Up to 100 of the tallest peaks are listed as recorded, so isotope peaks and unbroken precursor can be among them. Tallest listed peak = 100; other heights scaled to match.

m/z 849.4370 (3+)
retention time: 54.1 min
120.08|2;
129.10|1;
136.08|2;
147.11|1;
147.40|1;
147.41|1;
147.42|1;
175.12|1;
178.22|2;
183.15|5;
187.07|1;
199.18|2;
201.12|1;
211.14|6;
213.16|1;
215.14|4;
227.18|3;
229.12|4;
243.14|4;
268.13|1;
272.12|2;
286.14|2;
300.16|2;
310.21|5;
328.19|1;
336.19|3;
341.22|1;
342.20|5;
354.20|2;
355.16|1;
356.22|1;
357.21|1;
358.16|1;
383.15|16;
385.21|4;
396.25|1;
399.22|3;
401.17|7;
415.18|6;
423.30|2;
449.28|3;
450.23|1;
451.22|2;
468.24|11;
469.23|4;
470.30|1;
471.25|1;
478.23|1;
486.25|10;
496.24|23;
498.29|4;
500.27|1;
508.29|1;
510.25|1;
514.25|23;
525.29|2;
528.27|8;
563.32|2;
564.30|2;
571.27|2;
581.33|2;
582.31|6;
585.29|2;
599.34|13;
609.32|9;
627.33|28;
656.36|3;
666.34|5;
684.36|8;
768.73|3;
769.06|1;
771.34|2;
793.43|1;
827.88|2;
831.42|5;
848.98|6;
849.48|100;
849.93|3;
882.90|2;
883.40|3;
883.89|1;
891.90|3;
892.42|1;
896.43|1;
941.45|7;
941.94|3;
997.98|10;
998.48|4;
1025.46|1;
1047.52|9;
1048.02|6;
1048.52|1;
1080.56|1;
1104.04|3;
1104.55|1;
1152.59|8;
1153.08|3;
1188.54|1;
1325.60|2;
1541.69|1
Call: LEPLVLVQLSEHYEQMEYLGR
Chance of being right: 99%
Modifications: none
Molecular formula: C115H180N28O35S
Theoretical neutral mass: 2545.2887 Da
Precursor mass error: +0.2 ppm
Explained intensity: 19%
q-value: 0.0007
Measured neutral mass: 2545.289 Da
Stretches of unproven order: L1-E2, S10-E11, Q15-E17, Y18-G20
What each peak is: y1 at 175.12, y4 at 508.29, y7 at 896.43, y8 at 1025.46, y9 at 1188.54, y10 at 1325.60, y12 at 1541.69, y12(2+) at 771.34, y13(2+) at 827.88, y14(2+) at 891.90, y15(2+) at 941.45, y16(2+) at 997.98, y17(2+) at 1047.52, y18(2+) at 1104.04, y19(2+) at 1152.59, y19(3+) at 768.73, b2 at 243.14, y14-18(2+) at 882.90, y14-17(2+) at 883.40, a2 at 215.14, imm(Y) at 136.08, y19(3+) 13C at 769.06, y14-17(2+) 13C at 883.89, y15(2+) 13C at 941.94, y16(2+) 13C at 998.48, y17(2+) 13C at 1048.02, y17(2+) 13C2 at 1048.52, y18(2+) 13C at 1104.55, y19(2+) 13C at 1153.08

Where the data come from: Experimental condition: run type: standard; material: synthetic tryptic peptide pool. MS instrument: Orbitrap Fusion ETD | fragmentation: HCD. The sample consists of synthetic peptides.